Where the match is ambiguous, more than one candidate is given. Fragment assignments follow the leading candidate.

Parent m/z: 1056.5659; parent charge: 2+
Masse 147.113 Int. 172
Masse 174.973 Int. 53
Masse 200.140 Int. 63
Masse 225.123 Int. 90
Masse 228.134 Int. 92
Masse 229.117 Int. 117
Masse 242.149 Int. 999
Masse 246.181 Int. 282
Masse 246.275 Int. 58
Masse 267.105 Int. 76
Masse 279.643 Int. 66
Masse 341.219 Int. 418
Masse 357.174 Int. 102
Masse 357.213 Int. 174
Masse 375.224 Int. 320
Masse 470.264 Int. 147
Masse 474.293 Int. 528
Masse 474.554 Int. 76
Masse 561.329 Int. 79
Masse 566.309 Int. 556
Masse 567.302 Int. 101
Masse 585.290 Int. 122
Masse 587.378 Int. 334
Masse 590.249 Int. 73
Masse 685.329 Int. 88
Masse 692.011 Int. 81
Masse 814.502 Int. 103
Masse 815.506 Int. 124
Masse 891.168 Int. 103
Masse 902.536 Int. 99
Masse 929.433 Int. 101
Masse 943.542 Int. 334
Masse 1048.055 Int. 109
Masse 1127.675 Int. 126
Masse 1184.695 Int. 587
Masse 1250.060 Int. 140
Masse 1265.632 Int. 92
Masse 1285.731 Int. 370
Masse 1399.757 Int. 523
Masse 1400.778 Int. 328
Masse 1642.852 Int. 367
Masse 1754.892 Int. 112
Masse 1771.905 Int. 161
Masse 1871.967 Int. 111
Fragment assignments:
- y1, 147.113
- int QV-28, 200.140
- b2-17, 225.123
- int QV, 228.134
- int VE, 229.117
- b2, 242.149
- y2, 246.181
- b3, 341.219
- int QVE, 357.174
- y3-18, 357.213
- y3, 375.224
- b4, 470.264
- y4, 474.293
- b5, 585.290
- y5, 587.378
- y7, 814.502
- y8, 943.542
- prec-17(2+), 1048.055
- y10, 1127.675
- y11, 1184.695
- y12, 1285.731
- y13, 1399.757
- y15, 1642.852
- y16-17, 1754.892
- y16, 1771.905
Match: IQVEDQNTGAIENIIVEVK
Match probability: 99%
Could also be: none in contention
Modifications: none | Explained intensity: 74% | Protein match: Transcriptional repressor CTCF (CTCF, P49711) | Position in protein: 671-689 | Organism: Homo sapiens

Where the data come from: The sample comes from Homo sapiens. Sample details: material: peripheral blood mononuclear cell nuclear extract; treatment: none (nuclear proteome); extract: nuclear extract, FASP digest; method: label-free, SAX fractionation; fraction: SAX pH 6. The experiment used HCD for fragmentation.